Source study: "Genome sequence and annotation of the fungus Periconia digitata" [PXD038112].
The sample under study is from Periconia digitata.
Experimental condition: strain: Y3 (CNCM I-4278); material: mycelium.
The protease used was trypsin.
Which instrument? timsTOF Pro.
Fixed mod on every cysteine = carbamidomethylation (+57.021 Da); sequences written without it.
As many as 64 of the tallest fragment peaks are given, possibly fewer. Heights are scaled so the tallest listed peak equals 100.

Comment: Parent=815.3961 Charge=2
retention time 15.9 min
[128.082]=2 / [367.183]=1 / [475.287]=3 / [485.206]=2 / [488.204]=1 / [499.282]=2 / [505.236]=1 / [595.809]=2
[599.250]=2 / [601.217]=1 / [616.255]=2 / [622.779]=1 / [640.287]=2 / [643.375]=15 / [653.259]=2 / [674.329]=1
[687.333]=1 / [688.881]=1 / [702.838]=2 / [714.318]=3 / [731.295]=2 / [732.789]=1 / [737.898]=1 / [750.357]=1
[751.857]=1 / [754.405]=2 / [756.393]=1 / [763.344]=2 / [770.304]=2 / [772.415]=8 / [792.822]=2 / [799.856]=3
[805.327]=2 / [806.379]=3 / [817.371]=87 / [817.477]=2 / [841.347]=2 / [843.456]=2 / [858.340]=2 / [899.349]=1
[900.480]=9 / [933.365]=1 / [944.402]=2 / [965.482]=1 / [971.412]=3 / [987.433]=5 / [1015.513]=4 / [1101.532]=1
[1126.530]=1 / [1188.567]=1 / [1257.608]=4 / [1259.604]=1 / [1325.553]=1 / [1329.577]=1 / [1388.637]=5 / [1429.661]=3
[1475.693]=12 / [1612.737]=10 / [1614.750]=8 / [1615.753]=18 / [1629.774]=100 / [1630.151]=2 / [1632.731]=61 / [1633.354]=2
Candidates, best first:
1. LQMDQNGAEPATQVK - 0.90
Mods: none | Calculated monoisotopic mass: 1628.7828 Da | Precursor error: -3.2 ppm | Bonds covered: 7 of 14 | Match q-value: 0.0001 | Protein: Uncharacterized protein (PDIGIT_LOCUS11605, A0A9W4UPM2) | Location: 456-470 | Taxon: Periconia digitata
Fragment assignments: 475.287 y(4), 643.375 y(6), 772.415 y(7), 843.456 y(8), 900.480 y(9), 1257.608 y(12), 1388.637 y(13), 987.433 b(9), 754.405 y(7)-H2O, 599.250 b(5)-NH3, 770.304 b(7)-NH3, 841.347 b(8)-NH3, 806.379 prec-H2O²⁺